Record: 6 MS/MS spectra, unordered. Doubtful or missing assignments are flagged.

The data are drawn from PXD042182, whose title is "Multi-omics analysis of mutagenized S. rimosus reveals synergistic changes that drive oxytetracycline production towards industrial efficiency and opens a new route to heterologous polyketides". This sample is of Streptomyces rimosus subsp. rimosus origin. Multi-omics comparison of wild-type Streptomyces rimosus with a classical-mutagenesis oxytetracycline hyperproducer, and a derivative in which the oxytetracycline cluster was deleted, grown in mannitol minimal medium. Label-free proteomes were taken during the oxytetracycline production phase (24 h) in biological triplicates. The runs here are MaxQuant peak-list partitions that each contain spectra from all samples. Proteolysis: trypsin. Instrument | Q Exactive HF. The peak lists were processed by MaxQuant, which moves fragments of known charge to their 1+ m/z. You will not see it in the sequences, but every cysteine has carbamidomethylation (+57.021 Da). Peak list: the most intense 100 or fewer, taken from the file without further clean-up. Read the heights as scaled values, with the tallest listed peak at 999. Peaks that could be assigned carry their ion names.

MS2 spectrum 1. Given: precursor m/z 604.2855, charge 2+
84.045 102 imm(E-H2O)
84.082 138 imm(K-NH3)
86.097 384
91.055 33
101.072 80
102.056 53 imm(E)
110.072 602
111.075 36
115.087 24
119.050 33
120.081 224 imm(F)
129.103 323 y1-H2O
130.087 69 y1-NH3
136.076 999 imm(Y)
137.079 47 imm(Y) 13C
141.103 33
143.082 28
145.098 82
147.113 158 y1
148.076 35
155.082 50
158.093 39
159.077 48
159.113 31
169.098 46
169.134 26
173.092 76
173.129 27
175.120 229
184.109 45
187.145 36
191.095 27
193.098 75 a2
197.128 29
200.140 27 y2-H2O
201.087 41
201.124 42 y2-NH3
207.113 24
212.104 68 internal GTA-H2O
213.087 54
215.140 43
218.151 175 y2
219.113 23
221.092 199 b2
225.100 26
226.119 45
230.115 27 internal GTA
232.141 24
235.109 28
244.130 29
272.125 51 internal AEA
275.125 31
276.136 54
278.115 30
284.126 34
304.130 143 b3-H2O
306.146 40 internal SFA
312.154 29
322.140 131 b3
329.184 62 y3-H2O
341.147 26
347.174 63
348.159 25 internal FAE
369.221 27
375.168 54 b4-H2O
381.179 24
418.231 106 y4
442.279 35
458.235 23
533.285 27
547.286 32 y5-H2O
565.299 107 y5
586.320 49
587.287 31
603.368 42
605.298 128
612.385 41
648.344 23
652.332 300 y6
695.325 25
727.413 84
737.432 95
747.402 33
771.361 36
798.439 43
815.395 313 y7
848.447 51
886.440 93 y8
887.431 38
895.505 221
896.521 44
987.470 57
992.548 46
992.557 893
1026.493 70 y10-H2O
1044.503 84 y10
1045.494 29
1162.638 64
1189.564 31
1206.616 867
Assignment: YGTAYSFAEAK
Certainty: 99%
Modified residues: none
Theoretical neutral mass: 1206.5557 Da
Bond coverage: 9 of 10
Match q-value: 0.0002
Source protein: Carbamoyl phosphate synthase large chain (carB, A0ABY3ZFN0)
Residues: 695-705

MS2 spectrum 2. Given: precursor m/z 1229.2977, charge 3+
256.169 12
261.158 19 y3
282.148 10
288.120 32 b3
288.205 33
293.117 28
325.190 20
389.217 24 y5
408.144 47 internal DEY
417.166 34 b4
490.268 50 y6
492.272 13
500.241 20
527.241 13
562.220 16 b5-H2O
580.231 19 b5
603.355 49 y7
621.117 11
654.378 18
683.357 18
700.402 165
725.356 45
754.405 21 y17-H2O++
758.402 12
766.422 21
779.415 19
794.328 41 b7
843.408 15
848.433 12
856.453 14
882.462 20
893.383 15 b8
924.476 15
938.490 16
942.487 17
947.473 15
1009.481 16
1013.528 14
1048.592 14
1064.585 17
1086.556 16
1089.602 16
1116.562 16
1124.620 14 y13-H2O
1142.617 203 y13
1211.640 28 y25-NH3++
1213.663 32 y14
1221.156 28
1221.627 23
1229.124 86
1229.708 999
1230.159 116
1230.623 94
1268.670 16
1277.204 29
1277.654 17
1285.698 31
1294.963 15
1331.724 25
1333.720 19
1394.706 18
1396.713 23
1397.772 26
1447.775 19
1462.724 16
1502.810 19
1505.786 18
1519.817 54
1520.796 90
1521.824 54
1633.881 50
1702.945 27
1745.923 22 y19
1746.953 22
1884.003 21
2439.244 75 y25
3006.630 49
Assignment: TADEYVDVQLLNITDLHGYLQAAPASNAVITGAGGK
Certainty: 90%
Modified residues: none
Theoretical neutral mass: 3684.8635 Da
Bond coverage: 13 of 35
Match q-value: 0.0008
Source protein: Endonuclease YhcR (yhcR2, A0ABY3ZAI3)
Residues: 37-72

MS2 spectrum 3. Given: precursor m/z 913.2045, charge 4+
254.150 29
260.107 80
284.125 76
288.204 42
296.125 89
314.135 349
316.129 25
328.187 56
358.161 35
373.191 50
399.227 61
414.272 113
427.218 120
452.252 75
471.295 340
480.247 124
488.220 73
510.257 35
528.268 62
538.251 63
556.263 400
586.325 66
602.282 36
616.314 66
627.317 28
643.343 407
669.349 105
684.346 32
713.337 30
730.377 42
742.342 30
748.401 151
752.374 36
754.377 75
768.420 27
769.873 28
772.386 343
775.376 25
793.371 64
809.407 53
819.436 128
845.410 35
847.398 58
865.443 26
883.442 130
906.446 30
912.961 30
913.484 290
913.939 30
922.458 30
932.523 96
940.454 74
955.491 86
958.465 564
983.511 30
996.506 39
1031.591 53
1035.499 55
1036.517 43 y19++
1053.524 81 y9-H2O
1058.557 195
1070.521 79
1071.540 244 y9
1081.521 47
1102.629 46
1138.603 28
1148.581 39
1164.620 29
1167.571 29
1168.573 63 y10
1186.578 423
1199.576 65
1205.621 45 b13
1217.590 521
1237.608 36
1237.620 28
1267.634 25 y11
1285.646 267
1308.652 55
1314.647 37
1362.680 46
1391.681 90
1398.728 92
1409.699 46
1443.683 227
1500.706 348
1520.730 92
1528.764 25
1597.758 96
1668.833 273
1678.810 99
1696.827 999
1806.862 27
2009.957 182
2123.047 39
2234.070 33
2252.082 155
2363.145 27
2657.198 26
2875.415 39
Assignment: GGFASLLLGSNGMACAAHSEGPVVVVPRPDRGDAER
Certainty: 60%
Runners-up: none of these (40%)

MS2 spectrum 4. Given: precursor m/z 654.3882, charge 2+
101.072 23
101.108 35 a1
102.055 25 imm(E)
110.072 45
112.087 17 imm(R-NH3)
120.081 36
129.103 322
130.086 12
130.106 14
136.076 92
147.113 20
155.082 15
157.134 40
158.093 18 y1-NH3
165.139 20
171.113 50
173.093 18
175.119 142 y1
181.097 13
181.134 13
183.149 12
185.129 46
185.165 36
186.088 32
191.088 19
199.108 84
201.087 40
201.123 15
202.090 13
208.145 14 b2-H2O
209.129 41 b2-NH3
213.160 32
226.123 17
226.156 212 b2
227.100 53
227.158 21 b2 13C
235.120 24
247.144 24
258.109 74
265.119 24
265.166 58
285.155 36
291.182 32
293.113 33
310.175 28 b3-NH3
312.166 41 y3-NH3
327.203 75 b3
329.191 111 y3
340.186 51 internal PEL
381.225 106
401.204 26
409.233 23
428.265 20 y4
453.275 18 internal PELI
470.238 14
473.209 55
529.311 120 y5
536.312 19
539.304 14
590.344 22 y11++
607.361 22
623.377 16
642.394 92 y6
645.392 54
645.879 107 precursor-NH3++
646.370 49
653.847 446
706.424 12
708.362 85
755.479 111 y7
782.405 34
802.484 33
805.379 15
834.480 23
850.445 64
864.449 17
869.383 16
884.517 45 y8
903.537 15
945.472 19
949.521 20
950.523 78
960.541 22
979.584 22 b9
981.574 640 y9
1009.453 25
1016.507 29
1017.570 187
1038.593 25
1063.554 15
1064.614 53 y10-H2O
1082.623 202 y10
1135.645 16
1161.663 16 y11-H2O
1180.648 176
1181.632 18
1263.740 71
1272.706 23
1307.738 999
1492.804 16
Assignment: KPTPELITVPGR
Certainty: 99%
Modified residues: none
Theoretical neutral mass: 1306.7609 Da
Bond coverage: 10 of 11
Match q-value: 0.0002
Source protein: UDP-N-acetylglucosamine--N-acetylmuramyl-(pentapeptide) pyrophosphoryl-undecaprenol N-acetylglucosamine transferase (murG2, A0ABY3Z885)
Residues: 65-76

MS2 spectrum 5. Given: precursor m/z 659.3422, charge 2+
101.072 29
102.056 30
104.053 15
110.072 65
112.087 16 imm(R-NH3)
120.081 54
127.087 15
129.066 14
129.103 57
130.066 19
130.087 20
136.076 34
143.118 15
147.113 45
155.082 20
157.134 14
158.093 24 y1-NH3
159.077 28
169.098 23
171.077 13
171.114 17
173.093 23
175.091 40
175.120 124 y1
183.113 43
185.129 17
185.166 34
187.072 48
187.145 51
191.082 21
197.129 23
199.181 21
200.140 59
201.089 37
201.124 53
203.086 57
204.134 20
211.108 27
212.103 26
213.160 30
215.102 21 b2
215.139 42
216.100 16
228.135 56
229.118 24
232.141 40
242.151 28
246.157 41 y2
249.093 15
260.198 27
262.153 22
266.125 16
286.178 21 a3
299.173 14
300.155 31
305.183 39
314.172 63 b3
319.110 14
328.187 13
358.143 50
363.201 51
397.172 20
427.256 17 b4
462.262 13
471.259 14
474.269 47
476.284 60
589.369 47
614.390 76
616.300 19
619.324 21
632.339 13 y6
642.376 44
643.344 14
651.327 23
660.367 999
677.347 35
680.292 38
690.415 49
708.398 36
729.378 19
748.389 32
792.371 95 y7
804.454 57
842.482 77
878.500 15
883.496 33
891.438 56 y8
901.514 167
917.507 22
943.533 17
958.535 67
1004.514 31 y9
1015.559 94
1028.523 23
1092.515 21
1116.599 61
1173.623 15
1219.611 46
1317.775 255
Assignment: VDVLVCTDVAAR
Certainty: 90%
Modified residues: only the fixed ones
Theoretical neutral mass: 1316.6758 Da
Bond coverage: 7 of 11
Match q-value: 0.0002
Source protein: RNA helicase (cshA, A0ABY3Z3Z7)
Residues: 273-284

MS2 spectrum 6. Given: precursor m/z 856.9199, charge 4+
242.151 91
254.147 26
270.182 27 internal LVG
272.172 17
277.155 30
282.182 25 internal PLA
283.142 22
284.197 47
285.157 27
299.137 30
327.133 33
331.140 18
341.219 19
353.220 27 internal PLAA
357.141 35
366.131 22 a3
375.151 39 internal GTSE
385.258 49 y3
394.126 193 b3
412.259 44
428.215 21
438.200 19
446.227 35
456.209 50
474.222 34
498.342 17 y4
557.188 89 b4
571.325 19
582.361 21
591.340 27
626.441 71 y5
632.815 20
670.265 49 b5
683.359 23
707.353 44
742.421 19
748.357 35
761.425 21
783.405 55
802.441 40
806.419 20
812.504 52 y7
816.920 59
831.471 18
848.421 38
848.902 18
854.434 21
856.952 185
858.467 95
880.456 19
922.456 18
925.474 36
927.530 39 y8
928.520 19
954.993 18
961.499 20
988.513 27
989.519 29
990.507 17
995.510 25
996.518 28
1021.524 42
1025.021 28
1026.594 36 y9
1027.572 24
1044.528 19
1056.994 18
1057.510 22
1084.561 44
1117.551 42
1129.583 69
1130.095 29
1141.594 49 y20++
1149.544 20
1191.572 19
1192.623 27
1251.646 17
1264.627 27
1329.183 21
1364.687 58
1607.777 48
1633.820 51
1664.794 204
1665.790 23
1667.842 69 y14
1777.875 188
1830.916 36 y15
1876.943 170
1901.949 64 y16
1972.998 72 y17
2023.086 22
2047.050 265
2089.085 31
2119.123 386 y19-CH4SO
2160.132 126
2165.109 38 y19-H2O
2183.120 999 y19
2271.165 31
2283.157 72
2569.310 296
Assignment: DDYYLVGTSEVPLAAYHM(+15.99)DEIVDADKLPLR
Certainty: 98%
Modified residues: oxidation on M18
Theoretical neutral mass: 3423.6544 Da
Bond coverage: 15 of 29
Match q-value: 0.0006
Source protein: Serine--tRNA ligase (serS, A0ABY3Z2B6)
Residues: 210-239